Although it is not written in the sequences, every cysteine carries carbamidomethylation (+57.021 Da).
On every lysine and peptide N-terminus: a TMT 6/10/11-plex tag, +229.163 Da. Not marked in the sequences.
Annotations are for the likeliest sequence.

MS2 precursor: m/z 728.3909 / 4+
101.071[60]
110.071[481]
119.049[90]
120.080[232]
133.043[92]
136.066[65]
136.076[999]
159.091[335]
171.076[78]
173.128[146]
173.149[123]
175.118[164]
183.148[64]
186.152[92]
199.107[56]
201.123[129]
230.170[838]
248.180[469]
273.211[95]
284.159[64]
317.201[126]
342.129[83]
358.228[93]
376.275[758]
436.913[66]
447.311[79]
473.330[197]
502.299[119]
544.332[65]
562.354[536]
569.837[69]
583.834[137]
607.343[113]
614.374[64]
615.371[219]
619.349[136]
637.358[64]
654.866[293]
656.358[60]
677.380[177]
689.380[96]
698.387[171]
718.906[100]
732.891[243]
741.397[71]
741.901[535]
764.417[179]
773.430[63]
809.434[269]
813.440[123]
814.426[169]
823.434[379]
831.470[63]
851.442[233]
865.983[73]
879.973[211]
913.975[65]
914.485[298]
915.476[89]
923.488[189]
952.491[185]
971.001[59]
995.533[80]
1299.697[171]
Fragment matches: y1 at 376.275, y2 at 562.354, y3 at 677.380, y4 at 764.417, y5 at 851.442, y6 at 952.491, b1 at 358.228, b5²⁺ at 502.299, b6²⁺ at 583.834, b7²⁺ at 619.349, b8²⁺ at 654.866, b9²⁺ at 698.387, b10²⁺ at 741.901, b11²⁺ at 823.434, b12²⁺ at 879.973, b13²⁺ at 923.488, b9-H2O²⁺ at 689.380, b10-H2O²⁺ at 732.891, b11-H2O²⁺ at 814.426, b13-H2O²⁺ at 914.485, int. LS-CO at 173.128, int. LS at 201.123, immonium Q at 101.071, immonium Y at 136.076, immonium W at 159.091, intact tag at 230.170
Best match: QSNSKYAASSYLSLTSSDWK (confident)
Modified residues: only the fixed ones | Formula: C121[13C]12H207N28[15N]3O41 | Backbone bonds with an ion: 16 of 19 | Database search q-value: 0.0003 | Precursor neutral mass: 2909.534 Da | Order taken from the database: S2-K5

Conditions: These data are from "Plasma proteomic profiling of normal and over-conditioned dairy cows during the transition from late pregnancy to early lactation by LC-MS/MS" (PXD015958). Species sampled: Bos taurus. The study asks how the plasma proteome of dairy cows changes during the transition from late pregnancy to early lactation, and whether it differs between over-conditioned (high body condition score) and normal cows. Plasma from 5 cows per group at days -49, +7 and +21 relative to calving was measured by TMT 10plex quantitative proteomics, with a pooled internal standard in each plex. Sample details: strain: Holstein; material: blood plasma. Digestion enzyme: trypsin. Instrument used: Q Exactive Plus.